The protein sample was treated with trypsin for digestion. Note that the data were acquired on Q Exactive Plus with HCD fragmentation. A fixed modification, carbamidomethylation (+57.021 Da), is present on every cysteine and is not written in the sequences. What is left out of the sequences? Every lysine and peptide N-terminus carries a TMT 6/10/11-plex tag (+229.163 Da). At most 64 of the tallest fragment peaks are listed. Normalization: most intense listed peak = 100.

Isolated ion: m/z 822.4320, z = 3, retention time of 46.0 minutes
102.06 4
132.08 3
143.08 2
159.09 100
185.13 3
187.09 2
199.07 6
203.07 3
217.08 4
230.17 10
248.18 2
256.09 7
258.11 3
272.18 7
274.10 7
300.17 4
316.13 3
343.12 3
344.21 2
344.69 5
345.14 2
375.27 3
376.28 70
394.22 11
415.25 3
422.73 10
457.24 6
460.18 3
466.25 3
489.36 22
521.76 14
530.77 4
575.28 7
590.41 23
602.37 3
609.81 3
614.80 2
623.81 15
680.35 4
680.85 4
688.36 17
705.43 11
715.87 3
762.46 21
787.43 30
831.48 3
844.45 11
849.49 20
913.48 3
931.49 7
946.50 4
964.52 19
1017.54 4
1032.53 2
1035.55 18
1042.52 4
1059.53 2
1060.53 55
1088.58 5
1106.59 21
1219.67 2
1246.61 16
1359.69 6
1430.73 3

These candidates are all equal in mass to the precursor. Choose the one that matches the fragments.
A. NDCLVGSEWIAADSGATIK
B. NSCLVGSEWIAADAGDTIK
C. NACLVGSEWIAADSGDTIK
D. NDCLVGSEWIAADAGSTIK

C; NACLVGSEWIAADSGDTIK.

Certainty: 0.99
What each peak is:
376.28 y1
489.36 y2
590.41 y3
705.43 y4
762.46 y5
849.49 y6
964.52 y7
1035.55 y8
1106.59 y9
1219.67 y10
344.21 b1
415.25 b2
575.28 b3
688.36 b4
787.43 b5
844.45 b6
931.49 b7
1060.53 b8
1246.61 b9
1359.69 b10
1430.73 b11
831.48 y6-H2O
946.50 y7-H2O
1017.54 y8-H2O
1088.58 y9-H2O
913.48 b7-H2O
1042.52 b8-H2O
1032.53 a8
143.08 int(AA)
185.13 int(IA)
199.07 int(SE-H2O)
203.07 int(DS)
217.08 int(SE)
256.09 int(GSE-H2O)
258.11 int(AAD)
272.18 int(WI-CO)
274.10 int(GSE)
300.17 int(WI)
316.13 int(EW)
345.14 int(AADS)
460.18 int(GSEW)
102.06 E immonium
159.09 W immonium
230.17 tag ion